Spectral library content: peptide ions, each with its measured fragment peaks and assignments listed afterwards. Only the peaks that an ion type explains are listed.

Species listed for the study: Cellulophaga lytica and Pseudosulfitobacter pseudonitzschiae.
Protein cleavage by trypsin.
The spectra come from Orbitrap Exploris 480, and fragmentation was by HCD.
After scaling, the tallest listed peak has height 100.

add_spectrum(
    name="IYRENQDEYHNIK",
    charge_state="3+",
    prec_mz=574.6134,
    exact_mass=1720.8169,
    peak_mz=np.array([102.055, 110.071, 129.102, 130.086, 136.076, 147.113, 249.161, 260.198, 337.686, 511.300, 568.939, 674.365, 676.341, 731.826, 796.374, 803.403, 804.881, 918.438, 919.423]),
    i=np.array([8, 100, 34, 14, 23, 25, 8, 10, 9, 14, 11, 12, 11, 12, 8, 9, 8, 8, 18]),
    annotation=["imm E", "imm H", "y1-H2O", "y1-NH3", "imm Y", "y1", "a2", "y2", "y5++", "y4", "parent-NH3+++", "y5", "b5", "b11++", "y12-NH3++", "y6", "y12++", "y7", "b7"]
)
Match confidence: very strong, 99%

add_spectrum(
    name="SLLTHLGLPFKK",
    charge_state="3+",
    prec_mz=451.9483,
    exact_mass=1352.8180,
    peak_mz=np.array([110.071, 120.081, 129.102, 130.086, 147.113, 173.129, 201.123, 239.113, 245.129, 251.152, 260.168, 275.207, 276.171, 308.173, 334.189, 352.199, 373.223, 421.256, 422.276, 470.293, 519.329, 520.817, 568.348, 577.359, 633.900, 689.436, 722.416, 802.521, 939.580]),
    i=np.array([7, 7, 32, 5, 10, 100, 19, 4, 3, 4, 5, 7, 2, 3, 4, 13, 7, 2, 2, 31, 21, 19, 4, 36, 4, 19, 4, 17, 6]),
    annotation=["imm H", "imm F", "y1-H2O", "y1-NH3", "y1", "a2", "b2", "int. TH", "int. PF", "int. HL", "y4++", "y2", "int. FK", "int. HLG", "int. LTH-H2O", "int. LTH", "int. PFK", "int. HLGL", "y3", "y8++", "y4", "y9++", "y10-H2O++", "y10++", "y11++", "y6", "b7", "y7", "y8"]
)
Match confidence: very strong, 99%

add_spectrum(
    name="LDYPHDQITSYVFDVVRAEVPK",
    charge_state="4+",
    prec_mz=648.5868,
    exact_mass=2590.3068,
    peak_mz=np.array([102.056, 120.081, 129.102, 136.076, 147.113, 201.123, 229.118, 244.166, 580.326, 629.861, 701.702, 711.398, 734.055, 734.385, 754.913, 805.435, 826.752, 827.088, 869.384, 1052.046, 1159.652]),
    i=np.array([18, 22, 38, 100, 30, 51, 69, 93, 37, 29, 46, 18, 45, 70, 38, 43, 14, 33, 38, 14, 17]),
    annotation=["imm E", "imm F", "y1-H2O", "imm Y", "y1", "a2", "b2", "y2", "y10++", "y11++", "y18+++", "y12++", "y19+++", "y19+++ isotope", "y13++", "y14++", "y21+++", "y21+++ isotope", "b7", "y18++", "y10"]
)
Match confidence: very strong, 99%

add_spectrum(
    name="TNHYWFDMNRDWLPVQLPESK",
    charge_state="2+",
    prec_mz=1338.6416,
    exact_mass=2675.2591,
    peak_mz=np.array([110.072, 234.145, 314.137, 325.188, 353.157, 442.230, 460.240, 488.226, 516.219, 555.312, 573.326, 684.361, 701.387, 702.304, 849.372, 880.482, 890.390, 897.505, 964.402, 988.453, 1010.590, 1052.481, 1109.021, 1109.523, 1162.566, 1196.665, 1222.082, 1222.587, 1231.106, 1231.597, 1265.568, 1311.686, 1329.645, 1330.138, 1480.607, 1666.691, 1712.876, 1779.786, 1975.890, 2217.032]),
    i=np.array([6, 14, 5, 16, 22, 6, 100, 6, 17, 3, 24, 6, 13, 8, 4, 4, 12, 56, 8, 7, 8, 8, 9, 20, 4, 8, 4, 8, 6, 15, 3, 3, 7, 30, 6, 5, 6, 21, 4, 5]),
    annotation=["imm H", "y2", "int. PES", "int. PVQ", "b3", "y4-H2O", "y4", "a4", "b4", "y5-H2O", "y5", "y6-NH3", "y6", "b5", "b6", "y8-NH3", "b13++", "y8", "b7", "b15++", "y9", "b16++", "b17++", "b17++ isotope", "y18++", "y10", "b19++", "y19-NH3++", "y19++", "y19++ isotope", "b20++", "y11", "parent-H2O++", "parent-NH3++", "b11", "b12", "y14", "b13", "b15", "b17"]
)
Match confidence: very strong, 99%